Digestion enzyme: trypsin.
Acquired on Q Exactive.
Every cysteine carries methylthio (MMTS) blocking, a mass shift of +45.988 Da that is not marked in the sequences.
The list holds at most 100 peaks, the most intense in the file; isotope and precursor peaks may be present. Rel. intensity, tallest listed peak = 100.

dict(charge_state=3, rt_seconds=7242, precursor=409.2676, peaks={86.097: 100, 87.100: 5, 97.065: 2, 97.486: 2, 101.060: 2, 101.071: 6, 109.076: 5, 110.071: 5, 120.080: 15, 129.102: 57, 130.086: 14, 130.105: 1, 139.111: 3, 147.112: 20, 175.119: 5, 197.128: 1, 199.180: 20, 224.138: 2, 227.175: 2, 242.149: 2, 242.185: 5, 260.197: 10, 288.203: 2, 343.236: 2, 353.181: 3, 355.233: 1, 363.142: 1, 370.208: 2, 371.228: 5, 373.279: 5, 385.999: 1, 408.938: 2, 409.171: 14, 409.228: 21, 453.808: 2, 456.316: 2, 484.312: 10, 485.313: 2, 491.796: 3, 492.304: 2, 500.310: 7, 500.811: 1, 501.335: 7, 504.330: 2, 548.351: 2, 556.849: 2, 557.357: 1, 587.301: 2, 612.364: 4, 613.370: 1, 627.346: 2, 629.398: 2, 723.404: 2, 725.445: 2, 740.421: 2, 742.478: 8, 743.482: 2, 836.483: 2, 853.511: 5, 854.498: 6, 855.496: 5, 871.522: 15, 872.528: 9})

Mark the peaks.
147.112 (y(1)) | 260.197 (y(2)) | 373.279 (y(3)) | 501.335 (y(4)) | 629.398 (y(5)) | 742.478 (y(6)) | 871.522 (y(7)) | 500.310 (y(8)(2+)) | 556.849 (y(9)(2+)) | 227.175 (b(2)) | 484.312 (b(4)) | 725.445 (b(6)) | 853.511 (b(7)) | 129.102 (y(1)-18) | 130.086 (y(1)-17) | 242.185 (y(2)-18) | 612.364 (y(5)-17) | 854.498 (y(7)-17) | 491.796 (y(8)-17(2+)) | 836.483 (b(7)-17) | 199.180 (a(2)) | 456.316 (a(4)) | 242.149 (int LQ) | 355.233 (int QLI) | 370.208 (int LQQ) | 371.228 (int LKE) | 86.097 (imm L/I) | 101.071 (imm Q) | 87.100 (imm L/I M+1) | 130.105 (y(1)-18 M+1) | 485.313 (b(4) M+1) | 500.811 (y(8)(2+) M+1) | 613.370 (y(5)-17 M+1) | 743.482 (y(6) M+1) | 855.496 (y(7)-17 M+1) | 872.528 (y(7) M+1)

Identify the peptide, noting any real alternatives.
LLKELQQLIK
ID confidence: confident, 99%

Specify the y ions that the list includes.
y1, y2, y3, y4, y5, y6, y7, y8 and y9.

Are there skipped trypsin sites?
Cleavage was missed after K3, for a total of 1.

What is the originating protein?
Ubiquitin-conjugating enzyme E2 7 (UBC7, Q02159), residues 9 to 18.